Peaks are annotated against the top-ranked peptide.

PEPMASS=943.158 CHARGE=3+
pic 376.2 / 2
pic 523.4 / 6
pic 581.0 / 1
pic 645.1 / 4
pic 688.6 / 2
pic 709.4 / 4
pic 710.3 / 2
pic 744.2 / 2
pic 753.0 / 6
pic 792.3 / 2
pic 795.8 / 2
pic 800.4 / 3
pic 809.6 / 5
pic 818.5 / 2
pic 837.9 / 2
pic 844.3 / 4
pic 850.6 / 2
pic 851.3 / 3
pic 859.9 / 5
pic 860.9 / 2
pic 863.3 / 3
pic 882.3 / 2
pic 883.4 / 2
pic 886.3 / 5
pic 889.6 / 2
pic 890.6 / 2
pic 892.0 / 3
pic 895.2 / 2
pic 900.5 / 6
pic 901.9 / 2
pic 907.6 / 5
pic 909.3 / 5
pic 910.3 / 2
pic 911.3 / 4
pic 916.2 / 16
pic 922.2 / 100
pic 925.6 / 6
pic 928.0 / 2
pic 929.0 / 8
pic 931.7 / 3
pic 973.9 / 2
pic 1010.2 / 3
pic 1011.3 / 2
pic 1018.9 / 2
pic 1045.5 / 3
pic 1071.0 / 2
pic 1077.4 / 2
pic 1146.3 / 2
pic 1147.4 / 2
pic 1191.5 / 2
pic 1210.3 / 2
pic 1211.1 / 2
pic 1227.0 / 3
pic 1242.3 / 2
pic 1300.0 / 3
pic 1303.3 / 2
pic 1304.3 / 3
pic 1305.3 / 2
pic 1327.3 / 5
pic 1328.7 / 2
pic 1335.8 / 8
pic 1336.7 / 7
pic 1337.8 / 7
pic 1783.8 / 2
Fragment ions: y19++ at 1242.3 | b7++ at 645.1 | b8++ at 709.4 | b9++ at 753.0 | b10++ at 809.6 | b11++ at 859.9 | b19++ at 1327.3 | b10-H2O++ at 800.4 | b12-H2O++ at 900.5 | b17-H2O++ at 1211.1
Likeliest peptide: (tmt)-DSLEK(tmt)QEESITVQTMM(ox)NTLR - tentative; (tmt)-DSLEK(tmt)QEESITVQTM(ox)MNTLR - tentative
Organism: Homo sapiens

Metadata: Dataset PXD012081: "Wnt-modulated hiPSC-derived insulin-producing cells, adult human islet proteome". The sample originates from Homo sapiens. Protein digestion was performed with trypsin. Fragmentation by CID; spectra measured on Orbitrap Fusion. MS2 resolution: low (0.5 m/z tolerance).